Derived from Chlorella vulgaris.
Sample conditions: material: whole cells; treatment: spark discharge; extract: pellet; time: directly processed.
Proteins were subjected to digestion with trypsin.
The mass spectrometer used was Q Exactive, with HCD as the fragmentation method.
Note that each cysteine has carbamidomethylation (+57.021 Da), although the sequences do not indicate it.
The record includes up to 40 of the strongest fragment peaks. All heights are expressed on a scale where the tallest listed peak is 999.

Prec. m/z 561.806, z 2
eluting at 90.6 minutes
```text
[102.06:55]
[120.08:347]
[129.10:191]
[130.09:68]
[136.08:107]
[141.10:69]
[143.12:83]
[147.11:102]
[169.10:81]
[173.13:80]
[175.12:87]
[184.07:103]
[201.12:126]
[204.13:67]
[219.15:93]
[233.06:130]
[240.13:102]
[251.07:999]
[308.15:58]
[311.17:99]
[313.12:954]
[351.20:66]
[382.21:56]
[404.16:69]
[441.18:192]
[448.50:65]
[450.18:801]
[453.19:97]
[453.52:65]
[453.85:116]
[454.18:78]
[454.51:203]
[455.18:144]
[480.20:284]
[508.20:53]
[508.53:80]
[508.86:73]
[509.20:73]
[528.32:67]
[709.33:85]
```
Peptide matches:
1) VTTELDIFGK [strong, 90%]
Modifications: none; Chemical formula: C51H83N11O17; Monoisotopic mass: 1121.5968 Da; Explained intensity: 17%; From protein: KOW domain-containing protein (D9Q98_002844, A0A9D4Z046); Protein positions: 1093-1102; Protein's organism: Chlorella vulgaris; Neutral mass: 1121.597 Da; Residues whose order the peaks leave open: V1-T2, T3-I7
Ion assignments:
147.11 → y1+
204.13 → y2+
351.20 → y3+
201.12 → b2+
129.10 → y1-H2O+
130.09 → y1-NH3+
173.13 → a2+
102.06 → E immonium
120.08 → F immonium